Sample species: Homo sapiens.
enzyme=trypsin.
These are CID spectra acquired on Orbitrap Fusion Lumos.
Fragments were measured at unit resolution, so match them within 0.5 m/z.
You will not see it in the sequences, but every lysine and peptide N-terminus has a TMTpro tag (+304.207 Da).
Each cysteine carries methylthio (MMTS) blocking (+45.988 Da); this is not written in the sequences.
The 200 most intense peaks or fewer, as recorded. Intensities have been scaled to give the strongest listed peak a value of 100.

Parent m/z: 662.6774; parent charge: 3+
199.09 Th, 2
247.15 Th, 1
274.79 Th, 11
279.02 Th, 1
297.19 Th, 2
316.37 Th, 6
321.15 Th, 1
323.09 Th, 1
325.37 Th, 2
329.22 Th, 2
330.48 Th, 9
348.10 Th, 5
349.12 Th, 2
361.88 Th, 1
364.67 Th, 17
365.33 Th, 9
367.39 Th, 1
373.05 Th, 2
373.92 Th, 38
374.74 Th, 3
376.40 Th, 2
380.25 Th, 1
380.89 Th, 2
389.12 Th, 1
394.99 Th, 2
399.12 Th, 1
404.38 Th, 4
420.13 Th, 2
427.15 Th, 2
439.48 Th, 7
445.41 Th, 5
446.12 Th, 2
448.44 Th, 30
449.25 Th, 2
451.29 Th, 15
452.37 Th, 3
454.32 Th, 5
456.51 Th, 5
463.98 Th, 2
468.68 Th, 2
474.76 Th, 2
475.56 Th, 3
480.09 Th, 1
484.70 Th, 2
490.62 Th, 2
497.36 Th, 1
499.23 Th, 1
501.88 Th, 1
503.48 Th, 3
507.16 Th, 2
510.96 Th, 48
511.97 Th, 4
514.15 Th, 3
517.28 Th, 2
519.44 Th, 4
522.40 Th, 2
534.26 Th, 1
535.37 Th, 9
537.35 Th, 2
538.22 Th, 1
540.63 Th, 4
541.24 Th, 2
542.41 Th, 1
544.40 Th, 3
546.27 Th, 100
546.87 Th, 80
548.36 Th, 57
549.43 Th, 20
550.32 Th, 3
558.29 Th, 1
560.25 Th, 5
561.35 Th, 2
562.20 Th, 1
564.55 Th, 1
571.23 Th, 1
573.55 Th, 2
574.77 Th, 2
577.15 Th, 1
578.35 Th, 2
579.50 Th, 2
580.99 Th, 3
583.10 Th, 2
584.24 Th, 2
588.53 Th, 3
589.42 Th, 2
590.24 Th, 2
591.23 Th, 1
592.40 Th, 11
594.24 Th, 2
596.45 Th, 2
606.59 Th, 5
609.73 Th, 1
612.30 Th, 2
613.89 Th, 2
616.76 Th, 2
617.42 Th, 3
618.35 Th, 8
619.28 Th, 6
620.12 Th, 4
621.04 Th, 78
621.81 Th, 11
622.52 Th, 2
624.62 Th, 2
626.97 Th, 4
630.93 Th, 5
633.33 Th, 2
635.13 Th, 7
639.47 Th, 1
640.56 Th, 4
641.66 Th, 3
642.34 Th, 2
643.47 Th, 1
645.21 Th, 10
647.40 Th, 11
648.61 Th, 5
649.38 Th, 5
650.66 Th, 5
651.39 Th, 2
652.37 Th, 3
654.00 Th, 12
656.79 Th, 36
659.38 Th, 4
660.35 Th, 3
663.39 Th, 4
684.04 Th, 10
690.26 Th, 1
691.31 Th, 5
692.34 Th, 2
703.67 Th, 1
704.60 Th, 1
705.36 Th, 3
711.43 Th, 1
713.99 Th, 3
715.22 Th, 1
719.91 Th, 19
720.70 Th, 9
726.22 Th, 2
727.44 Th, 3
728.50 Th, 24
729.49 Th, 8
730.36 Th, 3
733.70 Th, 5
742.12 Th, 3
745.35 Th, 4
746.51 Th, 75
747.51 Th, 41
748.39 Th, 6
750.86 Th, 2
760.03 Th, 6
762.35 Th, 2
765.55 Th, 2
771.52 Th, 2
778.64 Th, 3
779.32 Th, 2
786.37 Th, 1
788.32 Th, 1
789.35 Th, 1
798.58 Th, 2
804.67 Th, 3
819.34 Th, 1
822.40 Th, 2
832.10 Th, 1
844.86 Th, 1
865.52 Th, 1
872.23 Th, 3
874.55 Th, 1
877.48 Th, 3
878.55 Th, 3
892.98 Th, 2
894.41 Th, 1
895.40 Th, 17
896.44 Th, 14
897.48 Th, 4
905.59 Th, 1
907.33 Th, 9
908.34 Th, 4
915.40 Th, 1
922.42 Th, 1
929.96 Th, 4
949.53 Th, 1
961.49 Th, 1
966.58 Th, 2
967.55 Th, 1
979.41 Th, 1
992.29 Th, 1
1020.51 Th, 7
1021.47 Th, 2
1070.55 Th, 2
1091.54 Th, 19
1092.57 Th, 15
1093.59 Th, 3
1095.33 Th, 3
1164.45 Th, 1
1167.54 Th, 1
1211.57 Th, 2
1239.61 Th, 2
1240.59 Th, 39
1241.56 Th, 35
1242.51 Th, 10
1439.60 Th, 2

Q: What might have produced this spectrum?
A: ADEASELACPTPK 0.99

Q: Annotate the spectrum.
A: 546.27 (b8²⁺), 621.04 (b9²⁺), 746.51 (y4), 548.36 (y2), 510.96 (b7²⁺), 747.51 (y4 13C), 1240.59 (b9), 373.92 (y4²⁺), 656.79 (parent-H2O³⁺), 1241.56 (b9 13C), 448.44 (y5²⁺), 728.50 (y4-H2O), 549.43 (y2 13C), 719.91 (b11²⁺), 1091.54 (b8), 895.40 (y5), 1092.57 (b8 13C), 451.29 (y1), 274.79 (y2²⁺), 592.40 (a3), 684.04 (y10²⁺), 907.33 (b6), 729.49 (y4-H2O 13C), 1020.51 (b7), 649.38 (y3), 691.31 (b4), 908.34 (b6 13C), 877.48 (y5-H2O), 452.37 (y1 13C), 1021.47 (b7 13C), 966.58 (y6), 692.34 (b4 13C), 967.55 (y6 13C)

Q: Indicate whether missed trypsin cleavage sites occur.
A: No site was missed.

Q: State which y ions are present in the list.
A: y1, y2, y3, y4, y5, y6 and y10.

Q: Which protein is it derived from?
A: Fatty acid synthase (FASN, P49327), residues 2194 to 2206.